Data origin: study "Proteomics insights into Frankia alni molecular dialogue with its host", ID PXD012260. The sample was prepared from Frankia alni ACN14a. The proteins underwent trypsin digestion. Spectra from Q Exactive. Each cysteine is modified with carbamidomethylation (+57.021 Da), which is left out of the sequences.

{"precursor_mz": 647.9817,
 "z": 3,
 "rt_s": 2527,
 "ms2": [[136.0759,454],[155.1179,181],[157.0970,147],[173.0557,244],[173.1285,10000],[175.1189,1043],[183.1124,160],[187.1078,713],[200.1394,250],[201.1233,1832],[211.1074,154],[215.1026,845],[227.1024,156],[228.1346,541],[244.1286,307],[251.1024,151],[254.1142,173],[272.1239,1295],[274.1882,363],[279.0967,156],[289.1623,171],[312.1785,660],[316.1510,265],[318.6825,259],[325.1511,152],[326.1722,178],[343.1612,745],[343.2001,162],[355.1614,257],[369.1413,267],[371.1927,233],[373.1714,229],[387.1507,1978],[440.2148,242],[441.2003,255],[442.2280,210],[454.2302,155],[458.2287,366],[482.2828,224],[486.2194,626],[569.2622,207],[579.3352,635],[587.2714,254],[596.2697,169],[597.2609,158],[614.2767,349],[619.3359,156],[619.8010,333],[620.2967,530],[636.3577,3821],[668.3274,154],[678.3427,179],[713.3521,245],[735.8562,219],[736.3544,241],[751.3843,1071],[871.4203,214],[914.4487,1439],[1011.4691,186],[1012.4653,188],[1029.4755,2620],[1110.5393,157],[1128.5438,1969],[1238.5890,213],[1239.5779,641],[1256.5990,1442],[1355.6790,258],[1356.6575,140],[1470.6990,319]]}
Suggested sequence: TVDGVDVQVDYDGPGLHR, probability 99%
Modifications: none
Chemical formula: C83H128N24O30
Calculated monoisotopic mass: 1940.9228 Da
Explained intensity: 89%
Bond coverage: 15 of 17
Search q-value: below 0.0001
Protein's organism: Frankia alni
Precursor neutral mass: 1940.923 Da
Order not fixed by the main ion series: T1-V2, G15-L16
Fragment matches: Imm-Y (136.0759) | GV internal (157.0970) | DG internal (173.0557) | a2 (173.1285) | y1 (175.1189) | b2-H2O (183.1124) | VD-CO internal (187.1078) | VQ-CO internal (200.1394) | b2 (201.1233) | VD internal (215.1026) | VQ internal (228.1346) | DY-CO internal (251.1024) | VDG internal (272.1239) | DY internal (279.0967) | y2 (312.1785) | b3 (316.1510) | y6^2 (318.6825) | DVQ internal (343.1612) | b4-H2O (355.1614) | VDGV internal (371.1927) | b4 (373.1714) | DGVD internal (387.1507) | VDVQ internal (442.2280) | b5-H2O (454.2302) | y4 (482.2828) | b6-H2O (569.2622) | y5 (579.3352) | b6 (587.2714) | y6-NH3 (619.3359) | y11-H2O^2 (619.8010) | y11-NH3^2 (620.2967) | y6 (636.3577) | b7-H2O (668.3274) | y12^2 (678.3427) | y13^2 (735.8562) | y13^2 iso1 (736.3544) | y7 (751.3843) | y8 (914.4487) | b10-NH3 (1011.4691) | b10-NH3 iso1 (1012.4653) | y9 (1029.4755) | y10-H2O (1110.5393) | y10 (1128.5438) | y11-H2O (1238.5890) | y11-NH3 (1239.5779) | y11 (1256.5990) | y12 (1355.6790) | y13 (1470.6990)